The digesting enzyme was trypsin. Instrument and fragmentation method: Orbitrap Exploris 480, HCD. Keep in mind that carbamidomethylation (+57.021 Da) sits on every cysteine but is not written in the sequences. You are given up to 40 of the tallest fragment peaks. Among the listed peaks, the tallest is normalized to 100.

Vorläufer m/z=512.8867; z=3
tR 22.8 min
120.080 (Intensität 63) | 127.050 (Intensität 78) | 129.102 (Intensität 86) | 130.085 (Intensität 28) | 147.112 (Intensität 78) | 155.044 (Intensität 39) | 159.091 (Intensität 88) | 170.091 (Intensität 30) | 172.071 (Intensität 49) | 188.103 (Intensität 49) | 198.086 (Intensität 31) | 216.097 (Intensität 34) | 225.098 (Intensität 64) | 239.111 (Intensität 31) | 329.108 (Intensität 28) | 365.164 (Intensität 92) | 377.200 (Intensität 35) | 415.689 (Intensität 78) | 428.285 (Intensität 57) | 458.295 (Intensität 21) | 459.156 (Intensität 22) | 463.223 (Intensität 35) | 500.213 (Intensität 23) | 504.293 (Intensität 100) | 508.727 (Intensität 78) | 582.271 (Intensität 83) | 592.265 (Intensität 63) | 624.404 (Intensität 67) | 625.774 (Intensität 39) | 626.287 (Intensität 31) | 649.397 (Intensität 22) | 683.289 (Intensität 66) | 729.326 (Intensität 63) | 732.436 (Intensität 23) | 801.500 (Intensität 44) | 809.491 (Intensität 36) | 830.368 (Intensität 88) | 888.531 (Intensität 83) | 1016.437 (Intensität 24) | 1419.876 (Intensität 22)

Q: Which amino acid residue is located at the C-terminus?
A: That is arginine (R).

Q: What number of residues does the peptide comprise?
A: Residues: 13.

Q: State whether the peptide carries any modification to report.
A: None to report.

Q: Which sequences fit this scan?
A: GNDSFWTHESSNR - 0.99

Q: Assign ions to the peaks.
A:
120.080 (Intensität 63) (imm(F)) | 127.050 (Intensität 78) (none) | 129.102 (Intensität 86) (none) | 130.085 (Intensität 28) (none) | 147.112 (Intensität 78) (none) | 155.044 (Intensität 39) (b2-NH3) | 159.091 (Intensität 88) (imm(W)) | 170.091 (Intensität 30) (none) | 172.071 (Intensität 49) (b2) | 188.103 (Intensität 49) (none) | 198.086 (Intensität 31) (none) | 216.097 (Intensität 34) (none) | 225.098 (Intensität 64) (none) | 239.111 (Intensität 31) (internal TH) | 329.108 (Intensität 28) (none) | 365.164 (Intensität 92) (y6 2+) | 377.200 (Intensität 35) (none) | 415.689 (Intensität 78) (y7 2+) | 428.285 (Intensität 57) (none) | 458.295 (Intensität 21) (none) | 459.156 (Intensität 22) (none) | 463.223 (Intensität 35) (y4) | 500.213 (Intensität 23) (y8-NH3 2+) | 504.293 (Intensität 100) (none) | 508.727 (Intensität 78) (y8 2+) | 582.271 (Intensität 83) (none) | 592.265 (Intensität 63) (y5) | 624.404 (Intensität 67) (none) | 625.774 (Intensität 39) (y10 2+) | 626.287 (Intensität 31) (none) | 649.397 (Intensität 22) (none) | 683.289 (Intensität 66) (y11 2+) | 729.326 (Intensität 63) (y6) | 732.436 (Intensität 23) (none) | 801.500 (Intensität 44) (none) | 809.491 (Intensität 36) (none) | 830.368 (Intensität 88) (y7) | 888.531 (Intensität 83) (none) | 1016.437 (Intensität 24) (y8) | 1419.876 (Intensität 22) (none)

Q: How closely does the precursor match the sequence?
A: With a calculated m/z of 512.8869, the error comes to -0.4 ppm.

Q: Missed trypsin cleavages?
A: It has none.

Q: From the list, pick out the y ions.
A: y4, y5, y6, y7, y8, y10 and y11.